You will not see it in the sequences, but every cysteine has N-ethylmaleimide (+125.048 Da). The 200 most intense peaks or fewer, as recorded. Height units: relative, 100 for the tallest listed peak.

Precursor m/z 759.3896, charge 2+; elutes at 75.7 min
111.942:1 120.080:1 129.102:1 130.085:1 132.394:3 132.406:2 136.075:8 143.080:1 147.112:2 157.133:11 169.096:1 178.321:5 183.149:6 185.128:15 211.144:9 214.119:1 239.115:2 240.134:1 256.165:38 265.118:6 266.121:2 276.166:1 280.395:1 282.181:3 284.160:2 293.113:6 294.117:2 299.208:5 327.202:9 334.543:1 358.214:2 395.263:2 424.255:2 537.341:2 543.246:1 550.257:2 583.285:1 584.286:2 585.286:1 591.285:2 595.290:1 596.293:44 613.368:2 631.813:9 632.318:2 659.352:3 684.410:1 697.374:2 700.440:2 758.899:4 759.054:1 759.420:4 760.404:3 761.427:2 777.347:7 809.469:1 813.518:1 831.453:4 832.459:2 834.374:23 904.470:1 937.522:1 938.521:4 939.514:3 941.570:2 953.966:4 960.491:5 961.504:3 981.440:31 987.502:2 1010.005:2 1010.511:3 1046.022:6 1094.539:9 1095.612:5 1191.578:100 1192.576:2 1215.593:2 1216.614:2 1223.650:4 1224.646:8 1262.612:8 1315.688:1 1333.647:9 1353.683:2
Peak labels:
ion	m/z
y2+ +TR	276.166
y4+ +EW	591.285
y6+ +GE	777.347
y7+ +G	834.374
y8+ +F	981.440
y10+ +PL	1191.578
y10++	596.293
y11+ +A	1262.612
y11++	631.813
y12+ +A	1333.647
b2+ +AL	185.128
b3+ +A	256.165
b4+ +A	327.202
b5+ +P	424.255
b6+ +L	537.341
b7+ +F	684.410
a2+	157.133
a4+	299.208
internal AA	143.080
internal AP	169.096
internal PL-CO	183.149
internal PL	211.144
internal AAP	240.134
internal APL	282.181
internal PLF	358.214
F immonium	120.080
y11++ 13C	632.318
y10+ 13C	1192.576
Rank 1: ALAAPLFGGEEWTR (very high, 99%)
Modified residues: none; Formula: C70H104N18O20; Calculated monoisotopic mass: 1516.7674 Da; Precursor error: -1.8 ppm; Matched intensity: 69%; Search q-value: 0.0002; Precursor neutral mass: 1516.765 Da; Order not fixed by the main ion series: A1-L2, G9-E10, E11-W12, T13-R14

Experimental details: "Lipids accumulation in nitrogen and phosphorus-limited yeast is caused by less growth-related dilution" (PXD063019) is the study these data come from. Species listed for the study: Yarrowia lipolytica and Rhodotorula toruloides. The sample: strain: IFO0880; material: cells; method: label-free data-dependent acquisition, Orbitrap Fusion Lumos. The digestion used trypsin. The peptide ions were fragmented by HCD.